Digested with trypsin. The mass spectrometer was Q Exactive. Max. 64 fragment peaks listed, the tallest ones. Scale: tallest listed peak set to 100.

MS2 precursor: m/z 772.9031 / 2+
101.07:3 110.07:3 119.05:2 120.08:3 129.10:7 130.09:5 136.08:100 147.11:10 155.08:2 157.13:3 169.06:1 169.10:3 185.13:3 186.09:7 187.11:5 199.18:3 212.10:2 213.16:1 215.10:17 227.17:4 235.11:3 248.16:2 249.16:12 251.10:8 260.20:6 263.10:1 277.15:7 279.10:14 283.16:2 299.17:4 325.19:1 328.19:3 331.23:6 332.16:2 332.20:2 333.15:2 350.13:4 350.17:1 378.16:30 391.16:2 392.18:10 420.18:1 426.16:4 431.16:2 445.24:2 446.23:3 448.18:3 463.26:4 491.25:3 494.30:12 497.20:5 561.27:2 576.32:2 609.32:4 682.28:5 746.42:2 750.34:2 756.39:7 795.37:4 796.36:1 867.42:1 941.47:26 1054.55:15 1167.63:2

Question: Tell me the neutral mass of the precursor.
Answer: M = (m/z − 1.00728) × 2 = 1543.792 Da.

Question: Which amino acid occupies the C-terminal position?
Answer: K, that is, lysine.

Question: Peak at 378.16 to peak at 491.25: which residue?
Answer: The spacing of 113.09 matches leucine or isoleucine (L/I), whose residue mass is 113.08.

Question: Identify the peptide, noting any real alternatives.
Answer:
* VDYLLGQFDYAIK - 99%

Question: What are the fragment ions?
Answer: imm Q = 101.07, imm F = 120.08, y1-H2O = 129.10, y1-NH3 = 130.09, imm Y = 136.08, y1 = 147.11, AI-CO internal = 157.13, AI internal = 185.13, GQ internal = 186.09, a2 = 187.11, LL-CO internal = 199.18, b2 = 215.10, LL internal = 227.17, YA internal = 235.11, YL-CO internal = 249.16, DY-CO internal = 251.10, y2 = 260.20, FD internal = 263.10, YL internal = 277.15, DY internal = 279.10, LGQ internal = 299.17, y3 = 331.23, DYA internal = 350.13, a3 = 350.17, b3 = 378.16, QFD internal = 391.16, DYL internal = 392.18, FDY internal = 426.16, GQFD internal = 448.18, b4 = 491.25, y4 = 494.30, FDYA internal = 497.20, y5 = 609.32, y6 = 756.39, y7-NH3 = 867.42, y8 = 941.47, y9 = 1054.55, y10 = 1167.63

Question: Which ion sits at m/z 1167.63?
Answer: The ion y10 accounts for m/z 1167.63: the last 10 residues (LLGQFDYAIK), charge 1+.

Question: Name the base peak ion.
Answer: Assignment for m/z 136.08: imm Y, i.e. the immonium ion of tyrosine.

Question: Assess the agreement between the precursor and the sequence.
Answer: m/z (calc) = 772.9034; error = -0.4 ppm.

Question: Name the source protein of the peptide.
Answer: (R)-2-hydroxyglutaryl-CoA dehydratase subunit alpha (HMPREF9195_01436, A0AA87TGD5, Treponema medium), residues 168 to 180.